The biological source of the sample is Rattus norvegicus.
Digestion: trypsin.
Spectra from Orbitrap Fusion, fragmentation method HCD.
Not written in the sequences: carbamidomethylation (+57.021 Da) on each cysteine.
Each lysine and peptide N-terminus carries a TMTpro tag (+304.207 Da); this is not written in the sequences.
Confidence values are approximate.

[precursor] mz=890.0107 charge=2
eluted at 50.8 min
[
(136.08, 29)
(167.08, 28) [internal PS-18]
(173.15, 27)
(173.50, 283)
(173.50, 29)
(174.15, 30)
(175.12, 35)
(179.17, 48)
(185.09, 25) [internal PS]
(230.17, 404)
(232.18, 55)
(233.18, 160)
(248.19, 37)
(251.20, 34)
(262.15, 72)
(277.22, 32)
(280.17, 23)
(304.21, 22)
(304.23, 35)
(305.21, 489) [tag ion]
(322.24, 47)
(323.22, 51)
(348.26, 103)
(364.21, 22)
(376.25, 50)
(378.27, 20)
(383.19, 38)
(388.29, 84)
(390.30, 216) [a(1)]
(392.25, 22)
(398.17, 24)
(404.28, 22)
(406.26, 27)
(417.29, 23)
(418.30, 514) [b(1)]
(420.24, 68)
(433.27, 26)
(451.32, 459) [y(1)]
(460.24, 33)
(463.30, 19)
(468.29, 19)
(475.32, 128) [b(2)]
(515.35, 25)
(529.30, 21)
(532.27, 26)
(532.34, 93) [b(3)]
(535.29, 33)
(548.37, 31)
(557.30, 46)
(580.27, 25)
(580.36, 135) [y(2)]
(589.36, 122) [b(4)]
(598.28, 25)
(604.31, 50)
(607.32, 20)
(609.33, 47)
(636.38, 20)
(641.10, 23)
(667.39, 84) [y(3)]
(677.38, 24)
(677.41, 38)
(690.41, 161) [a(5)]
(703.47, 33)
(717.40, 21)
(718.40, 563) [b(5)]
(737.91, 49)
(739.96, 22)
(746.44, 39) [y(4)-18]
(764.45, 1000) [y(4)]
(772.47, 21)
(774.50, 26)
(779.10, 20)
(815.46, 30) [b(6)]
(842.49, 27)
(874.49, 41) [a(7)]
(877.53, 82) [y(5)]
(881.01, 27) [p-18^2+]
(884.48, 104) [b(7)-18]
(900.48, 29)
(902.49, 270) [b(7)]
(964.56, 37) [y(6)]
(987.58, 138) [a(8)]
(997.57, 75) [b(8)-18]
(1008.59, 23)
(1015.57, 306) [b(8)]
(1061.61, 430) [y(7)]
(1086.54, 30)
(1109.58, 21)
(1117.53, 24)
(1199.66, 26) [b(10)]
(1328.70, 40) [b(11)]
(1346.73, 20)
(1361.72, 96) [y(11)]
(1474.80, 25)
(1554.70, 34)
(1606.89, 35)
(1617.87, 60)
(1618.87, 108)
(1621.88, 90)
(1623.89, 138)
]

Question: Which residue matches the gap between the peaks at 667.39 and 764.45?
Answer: Subtraction gives 97.06, which matches the residue mass of proline (P) (97.05).

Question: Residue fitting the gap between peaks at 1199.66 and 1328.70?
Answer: Difference 129.04, in line with glutamate (E) (residue mass 129.04).

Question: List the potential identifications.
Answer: {"IGGGEPSLPSEK": 0.99}